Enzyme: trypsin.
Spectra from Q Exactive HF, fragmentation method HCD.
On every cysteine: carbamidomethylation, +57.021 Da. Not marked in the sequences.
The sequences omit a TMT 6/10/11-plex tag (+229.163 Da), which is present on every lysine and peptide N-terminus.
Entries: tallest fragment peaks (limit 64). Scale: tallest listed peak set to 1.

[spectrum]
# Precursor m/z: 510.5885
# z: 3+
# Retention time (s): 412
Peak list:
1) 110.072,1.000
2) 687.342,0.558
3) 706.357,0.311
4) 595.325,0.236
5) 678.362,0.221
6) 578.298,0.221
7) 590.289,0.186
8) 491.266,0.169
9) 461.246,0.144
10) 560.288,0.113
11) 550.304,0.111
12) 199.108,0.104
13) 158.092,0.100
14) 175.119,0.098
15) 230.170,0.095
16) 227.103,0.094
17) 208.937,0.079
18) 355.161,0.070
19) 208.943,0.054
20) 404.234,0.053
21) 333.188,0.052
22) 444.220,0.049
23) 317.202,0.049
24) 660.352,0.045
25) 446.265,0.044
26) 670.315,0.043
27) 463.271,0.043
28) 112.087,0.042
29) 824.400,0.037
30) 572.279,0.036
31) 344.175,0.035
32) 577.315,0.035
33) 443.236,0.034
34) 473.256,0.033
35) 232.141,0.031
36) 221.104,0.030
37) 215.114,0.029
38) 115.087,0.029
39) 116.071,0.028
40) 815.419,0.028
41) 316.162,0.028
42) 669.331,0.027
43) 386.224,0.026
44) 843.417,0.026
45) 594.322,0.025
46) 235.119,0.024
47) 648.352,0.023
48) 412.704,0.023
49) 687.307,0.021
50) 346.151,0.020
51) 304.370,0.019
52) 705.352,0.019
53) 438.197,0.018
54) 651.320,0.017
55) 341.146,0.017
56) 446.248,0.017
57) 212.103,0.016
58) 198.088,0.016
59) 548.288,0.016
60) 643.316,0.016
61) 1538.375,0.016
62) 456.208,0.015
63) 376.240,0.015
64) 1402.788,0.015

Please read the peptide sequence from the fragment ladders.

Neutral precursor mass: 1528.744 Da, from m/z 510.5885 at charge 3+.

y ladder as read from the C-terminus, with water plus a proton (19.018) as the base:
y1 175.119: +156.101 = R
y2 232.141: +57.022 = G
y3 333.188: +101.047 = T
y4 461.246: +128.058 = Q
y5 590.289: +129.043 = E
y6 687.342: +97.053 = P
y7 824.400: +137.058 = H
From the last y ion to the whole peptide (MH+): 705.35 = residues not identified by this step

The b series goes from the N-terminus, and its starting value is a proton (1.007):
b1 317.202: +316.195 = S with the terminal +229.16
b2 404.234: +87.032 = S
b3 491.266: +87.032 = S
b4 578.298: +87.032 = S
b5 706.357: +128.059 = Q
b6 843.417: +137.060 = H

Assigned peptide SSSSQHPEQTGR, theoretical mass 1528.743 Da.

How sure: confident, 99%
What each peak is:
- 110.072: immonium H
- 112.087: immonium R-NH3
- 158.092: y1-NH3
- 175.119: y1
- 199.108: internal-PE-CO
- 215.114: y2-NH3
- 227.103: internal-PE
- 230.170: intact tag
- 232.141: y2
- 235.119: internal-HP
- 316.162: y3-NH3
- 317.202: b1
- 333.188: y3
- 344.175: y6 2+
- 355.161: internal-PEQ
- 376.240: a2
- 386.224: b2-H2O
- 404.234: b2
- 412.704: y7 2+
- 443.236: y4-H2O
- 444.220: y4-NH3
- 456.208: internal-PEQT
- 461.246: y4
- 463.271: a3
- 473.256: b3-H2O
- 491.266: b3
- 550.304: a4
- 560.288: b4-H2O
- 572.279: y5-H2O
- 578.298: b4
- 590.289: y5
- 669.331: y6-H2O
- 670.315: y6-NH3
- 678.362: a5
- 687.342: y6
- 706.357: b5
- 815.419: a6
- 824.400: y7
- 843.417: b6